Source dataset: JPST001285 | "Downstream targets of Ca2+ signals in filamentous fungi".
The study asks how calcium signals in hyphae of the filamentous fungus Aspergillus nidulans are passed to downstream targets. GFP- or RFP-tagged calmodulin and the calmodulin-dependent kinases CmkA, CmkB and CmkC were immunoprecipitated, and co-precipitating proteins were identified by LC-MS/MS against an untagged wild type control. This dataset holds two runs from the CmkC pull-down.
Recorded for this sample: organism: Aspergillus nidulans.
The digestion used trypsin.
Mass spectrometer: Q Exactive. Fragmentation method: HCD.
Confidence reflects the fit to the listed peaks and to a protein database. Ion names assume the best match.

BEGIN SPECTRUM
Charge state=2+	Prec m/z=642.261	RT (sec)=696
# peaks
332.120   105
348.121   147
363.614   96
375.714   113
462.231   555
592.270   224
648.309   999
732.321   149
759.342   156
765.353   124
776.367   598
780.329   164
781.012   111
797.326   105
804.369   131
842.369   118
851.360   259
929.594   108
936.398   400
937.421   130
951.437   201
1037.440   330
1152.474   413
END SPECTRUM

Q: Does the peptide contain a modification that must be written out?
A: Yes, this peptide carries carbamidomethylation on C4.

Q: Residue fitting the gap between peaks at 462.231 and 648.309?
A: Gap: 186.078 | Match: tryptophan (W) | Residue mass: 186.079

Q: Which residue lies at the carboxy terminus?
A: That is arginine (R).

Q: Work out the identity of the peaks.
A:
b3	348.121
y4	462.231
y5	648.309
y6-NH3	759.342
y6	776.367
y7	936.398
y8	1037.440
y9	1152.474

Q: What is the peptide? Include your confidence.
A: {"MDTC(+57.02)QWSEAR": "99%"}

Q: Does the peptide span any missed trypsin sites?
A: No.

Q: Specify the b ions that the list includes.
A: b3.